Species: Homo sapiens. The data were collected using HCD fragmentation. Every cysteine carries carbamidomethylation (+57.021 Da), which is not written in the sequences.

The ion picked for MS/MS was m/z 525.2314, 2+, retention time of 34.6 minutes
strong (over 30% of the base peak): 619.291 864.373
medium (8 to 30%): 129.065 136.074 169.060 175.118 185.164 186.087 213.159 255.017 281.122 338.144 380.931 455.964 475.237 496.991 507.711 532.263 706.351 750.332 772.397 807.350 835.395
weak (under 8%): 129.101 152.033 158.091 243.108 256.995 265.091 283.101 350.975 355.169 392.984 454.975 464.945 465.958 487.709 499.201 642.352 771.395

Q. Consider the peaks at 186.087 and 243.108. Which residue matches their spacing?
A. Between the peaks lies a gap of 57.021, matching glycine (G), for which the residue mass is 57.021.

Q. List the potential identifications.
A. GQGGMSGGGWR (confidence 99%)

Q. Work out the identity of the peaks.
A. 175.118: y_1+, 475.237: y_4+, 532.263: y_5+, 619.291: y_6+, 750.332: y_7+, 807.350: y_8+, 864.373: y_9+, 186.087: b_2+, 243.108: b_3+, 487.709: y_10-H2O++, 169.060: b_2-NH3+, 283.101: b_4-NH3+, 158.091: a_2+